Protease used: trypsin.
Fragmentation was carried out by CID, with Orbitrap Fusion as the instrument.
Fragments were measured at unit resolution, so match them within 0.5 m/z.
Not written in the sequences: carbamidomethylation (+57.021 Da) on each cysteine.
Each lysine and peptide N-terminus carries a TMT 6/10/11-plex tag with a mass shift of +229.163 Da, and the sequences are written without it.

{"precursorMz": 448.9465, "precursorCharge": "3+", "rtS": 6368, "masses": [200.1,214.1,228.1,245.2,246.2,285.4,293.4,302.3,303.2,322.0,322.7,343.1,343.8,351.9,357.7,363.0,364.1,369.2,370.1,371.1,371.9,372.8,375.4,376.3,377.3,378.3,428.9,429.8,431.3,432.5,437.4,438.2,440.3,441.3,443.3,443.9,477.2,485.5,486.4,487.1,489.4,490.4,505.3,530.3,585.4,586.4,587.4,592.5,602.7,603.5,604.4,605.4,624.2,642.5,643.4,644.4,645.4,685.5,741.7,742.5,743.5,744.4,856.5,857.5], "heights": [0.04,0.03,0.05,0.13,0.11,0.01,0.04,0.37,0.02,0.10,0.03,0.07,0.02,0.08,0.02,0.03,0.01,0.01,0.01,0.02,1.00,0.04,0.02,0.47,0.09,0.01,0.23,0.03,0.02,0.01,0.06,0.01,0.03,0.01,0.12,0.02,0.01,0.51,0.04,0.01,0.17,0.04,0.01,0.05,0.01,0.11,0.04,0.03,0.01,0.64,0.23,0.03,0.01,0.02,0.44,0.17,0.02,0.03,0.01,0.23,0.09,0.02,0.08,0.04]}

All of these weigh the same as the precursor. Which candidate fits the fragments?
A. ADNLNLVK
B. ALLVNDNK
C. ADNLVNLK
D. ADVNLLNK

Option C: ADNLVNLK.

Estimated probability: 99%
Annotation:
mz,ion
371.9,b5²⁺
603.5,y3
485.5,b7²⁺
376.3,y1
643.4,b4
302.3,y3²⁺
428.9,b6²⁺
604.4,y3+i
742.5,b5
644.4,b4+i
489.4,y2
245.2,y2²⁺
443.3,parent-H2O³⁺
586.4,y3-NH3
322.0,b4²⁺
743.5,b5+i
377.3,y1+i
351.9,y4²⁺
856.5,b6
530.3,b3
490.4,y2+i
857.5,b6+i
587.4,y3-NH3+i
685.5,y4-NH3